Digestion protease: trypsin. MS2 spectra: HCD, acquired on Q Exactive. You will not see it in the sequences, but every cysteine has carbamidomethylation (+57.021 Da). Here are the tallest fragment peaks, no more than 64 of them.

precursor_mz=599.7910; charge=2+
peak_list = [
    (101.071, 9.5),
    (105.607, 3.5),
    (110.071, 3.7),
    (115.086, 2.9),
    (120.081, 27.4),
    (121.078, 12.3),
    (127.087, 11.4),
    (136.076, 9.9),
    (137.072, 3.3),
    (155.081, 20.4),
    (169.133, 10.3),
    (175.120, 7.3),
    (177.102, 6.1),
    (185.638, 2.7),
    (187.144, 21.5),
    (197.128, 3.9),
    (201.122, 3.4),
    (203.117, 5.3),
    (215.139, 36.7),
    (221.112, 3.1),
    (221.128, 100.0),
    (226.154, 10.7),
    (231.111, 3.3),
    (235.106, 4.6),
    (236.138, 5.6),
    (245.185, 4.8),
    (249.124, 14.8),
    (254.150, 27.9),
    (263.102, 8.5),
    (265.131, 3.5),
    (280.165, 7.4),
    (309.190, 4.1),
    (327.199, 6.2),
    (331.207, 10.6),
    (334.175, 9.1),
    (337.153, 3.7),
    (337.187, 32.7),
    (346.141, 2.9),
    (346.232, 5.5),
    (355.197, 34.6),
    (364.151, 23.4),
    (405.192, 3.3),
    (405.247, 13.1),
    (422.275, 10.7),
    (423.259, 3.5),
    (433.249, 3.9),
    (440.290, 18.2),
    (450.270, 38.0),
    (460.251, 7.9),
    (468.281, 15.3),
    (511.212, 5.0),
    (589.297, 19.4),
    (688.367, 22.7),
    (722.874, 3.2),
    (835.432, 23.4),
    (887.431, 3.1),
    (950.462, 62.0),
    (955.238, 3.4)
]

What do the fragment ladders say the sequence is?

Precursor record: m/z 599.7910 | charge 2+ | neutral mass 1197.567 Da.

y ladder, starting at 19.018 for water plus a proton, read from the C-terminus:
y1 175.120: +156.102 = R
y(n) 331.207: +156.087 = a gap that could be R, or G + V
y(n) 460.251: +129.044 = E
y(n) 589.297: +129.046 = E
y(n) 688.367: +99.070 = V
y(n) 835.432: +147.065 = F
y(n) 950.462: +115.030 = D
Between the last y ion and the whole peptide (MH+): 248.11 = a gap that could be F + T

b series, N-terminal residue first, counted from a proton (1.007):
b2 249.124: +248.117 = a gap that could be F + T
b3 364.151: +115.027 = D
b4 511.212: +147.061 = F

What the steps support is <gap 248.117>DFVEE<gap 156.087>R; they leave the rest open.

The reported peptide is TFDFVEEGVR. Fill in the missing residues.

248.117: TF, 248.116 by calculation
156.087: GV, 156.090 by calculation
Its calculated mass is 1197.567 Da, and the precursor gives 1197.567.

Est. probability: 99%
Ion assignments:
m/z 221.128: a2
m/z 950.462: y8
m/z 120.081: immonium F
m/z 835.432: y7
m/z 364.151: b3
m/z 688.367: y6
m/z 589.297: y5
m/z 249.124: b2
m/z 331.207: y3
m/z 263.102: internal FD
m/z 460.251: y4
m/z 175.120: y1
m/z 511.212: b4
m/z 235.106: internal FD-28
m/z 231.111: b2-18
m/z 346.141: b3-18